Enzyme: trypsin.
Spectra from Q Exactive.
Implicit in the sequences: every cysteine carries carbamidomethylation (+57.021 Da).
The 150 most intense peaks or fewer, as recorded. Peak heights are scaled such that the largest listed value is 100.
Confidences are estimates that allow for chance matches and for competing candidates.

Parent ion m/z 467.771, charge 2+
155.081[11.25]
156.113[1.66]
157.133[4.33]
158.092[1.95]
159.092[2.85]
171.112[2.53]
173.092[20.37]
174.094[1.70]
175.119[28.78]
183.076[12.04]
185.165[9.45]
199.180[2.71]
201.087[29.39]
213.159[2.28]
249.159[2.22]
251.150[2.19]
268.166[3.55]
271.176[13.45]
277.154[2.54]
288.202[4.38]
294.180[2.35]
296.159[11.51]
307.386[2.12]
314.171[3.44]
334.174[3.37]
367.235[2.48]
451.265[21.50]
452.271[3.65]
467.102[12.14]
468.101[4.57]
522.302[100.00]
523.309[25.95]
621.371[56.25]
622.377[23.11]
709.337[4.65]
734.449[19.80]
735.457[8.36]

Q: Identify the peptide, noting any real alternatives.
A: EALVAYLR
How sure: secure, 99%
Other candidates: none close

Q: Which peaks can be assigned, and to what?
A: 158.092 -> y1-17, 171.112 -> VA internal, 173.092 -> a2, 174.094 -> a2+i, 175.119 -> y1, 183.076 -> b2-18, 185.165 -> LV-28 internal, 201.087 -> b2, 213.159 -> LV internal, 249.159 -> YL-28 internal, 271.176 -> y2-17, 277.154 -> YL internal, 288.202 -> y2, 296.159 -> b3-18, 314.171 -> b3, 334.174 -> VAY internal, 451.265 -> y3, 452.271 -> y3+i, 522.302 -> y4, 523.309 -> y4+i, 621.371 -> y5, 622.377 -> y5+i, 734.449 -> y6, 735.457 -> y6+i

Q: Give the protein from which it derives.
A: L-threonine dehydratase (ilvA1, Q9I6G0), residues 383 to 390.

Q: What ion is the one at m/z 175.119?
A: The annotation at m/z 175.119 is y1, which stands for the last residue (R), charge 1+.

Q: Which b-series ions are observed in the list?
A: b2 and b3.

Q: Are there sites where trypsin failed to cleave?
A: There are none.